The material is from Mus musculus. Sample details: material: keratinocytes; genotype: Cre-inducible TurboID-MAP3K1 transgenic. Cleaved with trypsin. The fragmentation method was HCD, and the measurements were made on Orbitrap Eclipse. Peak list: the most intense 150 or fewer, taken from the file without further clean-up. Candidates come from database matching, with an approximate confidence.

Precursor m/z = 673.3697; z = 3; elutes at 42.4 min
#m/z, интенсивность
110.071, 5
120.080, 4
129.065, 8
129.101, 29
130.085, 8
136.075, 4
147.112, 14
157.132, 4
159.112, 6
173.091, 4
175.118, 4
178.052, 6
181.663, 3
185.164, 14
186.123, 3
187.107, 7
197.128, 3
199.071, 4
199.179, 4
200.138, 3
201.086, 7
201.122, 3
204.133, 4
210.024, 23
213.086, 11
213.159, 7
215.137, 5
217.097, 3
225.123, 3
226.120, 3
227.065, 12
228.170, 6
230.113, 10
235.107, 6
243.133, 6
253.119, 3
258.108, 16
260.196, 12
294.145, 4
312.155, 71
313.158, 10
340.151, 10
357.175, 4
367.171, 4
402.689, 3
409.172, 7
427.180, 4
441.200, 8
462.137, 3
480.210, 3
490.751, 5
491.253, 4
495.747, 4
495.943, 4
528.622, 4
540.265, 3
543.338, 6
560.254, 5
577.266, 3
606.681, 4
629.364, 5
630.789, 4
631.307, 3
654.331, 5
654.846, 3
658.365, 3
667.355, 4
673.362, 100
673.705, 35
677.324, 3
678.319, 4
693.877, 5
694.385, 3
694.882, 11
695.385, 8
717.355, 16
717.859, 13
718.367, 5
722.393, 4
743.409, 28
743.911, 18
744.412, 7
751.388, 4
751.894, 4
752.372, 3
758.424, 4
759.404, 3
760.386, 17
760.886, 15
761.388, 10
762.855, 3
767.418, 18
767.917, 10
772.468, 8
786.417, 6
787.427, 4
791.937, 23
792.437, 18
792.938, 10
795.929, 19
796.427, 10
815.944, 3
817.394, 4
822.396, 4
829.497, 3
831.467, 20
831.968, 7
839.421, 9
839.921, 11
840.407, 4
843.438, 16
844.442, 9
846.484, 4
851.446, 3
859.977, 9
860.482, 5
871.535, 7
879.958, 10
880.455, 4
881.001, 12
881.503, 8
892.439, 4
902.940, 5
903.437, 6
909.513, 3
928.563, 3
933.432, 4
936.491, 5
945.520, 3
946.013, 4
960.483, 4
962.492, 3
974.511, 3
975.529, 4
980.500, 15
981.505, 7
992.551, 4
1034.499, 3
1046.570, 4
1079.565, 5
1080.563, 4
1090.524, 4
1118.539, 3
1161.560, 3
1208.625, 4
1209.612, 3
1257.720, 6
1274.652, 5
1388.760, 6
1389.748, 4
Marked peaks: 120.080 is imm. F | 129.065 is b_1 | 129.101 is y_1-H2O | 130.085 is y_1-NH3 | 147.112 is y_1 | 230.113 is a_2 | 258.108 is b_2 | 260.196 is y_2 | 357.175 is b_3 | 543.338 is y_9++ | 629.364 is y_11++ | 667.355 is p-H2O+++ | 693.877 is y_12++ | 694.385 is y_12++ iso1 | 758.424 is y_13-H2O++ | 767.418 is y_13++ | 767.917 is y_13++ iso1 | 772.468 is y_6 | 831.467 is y_14++ | 831.968 is y_14++ iso1 | 871.535 is y_7 | 879.958 is b_15++ | 880.455 is b_15++ iso1 | 881.001 is y_15++ | 881.503 is y_15++ iso1 | 933.432 is b_8 | 936.491 is b_16++ | 945.520 is y_16++ | 1257.720 is y_11
Putative peptide: [Carbamidomethyl]-AEVKFEGDTLVNRIELK
Estimated confidence: weak
Close rivals: AE[Carbamidomethyl]VKFEGDTLVNRIELK (very weak)
Too few site-determining ions to place the modification firmly.
From protein: Green fluorescent protein (GFP, P42212)